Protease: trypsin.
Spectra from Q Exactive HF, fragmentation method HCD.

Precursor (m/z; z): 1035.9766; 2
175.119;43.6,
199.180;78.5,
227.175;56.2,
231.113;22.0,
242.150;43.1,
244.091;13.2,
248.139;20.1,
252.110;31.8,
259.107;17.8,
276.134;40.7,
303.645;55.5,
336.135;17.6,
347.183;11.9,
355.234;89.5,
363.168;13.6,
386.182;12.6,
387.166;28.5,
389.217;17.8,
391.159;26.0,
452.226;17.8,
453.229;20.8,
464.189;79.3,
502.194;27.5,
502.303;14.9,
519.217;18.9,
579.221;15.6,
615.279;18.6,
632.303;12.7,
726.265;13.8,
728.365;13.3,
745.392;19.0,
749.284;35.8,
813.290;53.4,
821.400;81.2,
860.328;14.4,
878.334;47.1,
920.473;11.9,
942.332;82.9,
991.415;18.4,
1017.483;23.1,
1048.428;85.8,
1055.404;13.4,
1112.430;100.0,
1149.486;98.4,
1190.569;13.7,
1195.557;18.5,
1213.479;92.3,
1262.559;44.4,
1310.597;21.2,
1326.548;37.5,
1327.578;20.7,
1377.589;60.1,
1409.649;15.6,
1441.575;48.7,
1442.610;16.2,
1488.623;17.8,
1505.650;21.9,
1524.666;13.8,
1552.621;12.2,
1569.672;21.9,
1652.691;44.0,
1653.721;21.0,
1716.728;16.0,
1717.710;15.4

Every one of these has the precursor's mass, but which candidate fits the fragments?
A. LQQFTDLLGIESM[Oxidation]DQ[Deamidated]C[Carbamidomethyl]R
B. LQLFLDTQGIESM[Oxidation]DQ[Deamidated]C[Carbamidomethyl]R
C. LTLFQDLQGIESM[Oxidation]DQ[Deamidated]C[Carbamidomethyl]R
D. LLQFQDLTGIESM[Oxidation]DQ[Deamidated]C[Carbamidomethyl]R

The answer is D, LLQFQDLTGIESM[Oxidation]DQ[Deamidated]C[Carbamidomethyl]R.

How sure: firm
Explained peaks:
1112.430  y9
1149.486  y10-CH4SO
1213.479  y10
355.234  b3
942.332  y7
464.189  y3
199.180  a2
1377.589  y12-CH4SO
227.175  b2
813.290  y6
1441.575  y12
878.334  y7-CH4SO
175.119  y1
242.150  LQ internal
276.134  QF internal
1326.548  y11
749.284  y6-CH4SO
391.159  FQD internal
1569.672  y13
1505.650  y13-CH4SO
248.139  QF-CO internal
745.392  b6
519.217  QFQD internal
991.415  y8-CH4SO
389.217  LQF internal
1716.728  y14
579.221  y4
502.303  b4
726.265  y5
1055.404  y8
728.365  b6-NH3
244.091  QD internal
1552.621  y13-NH3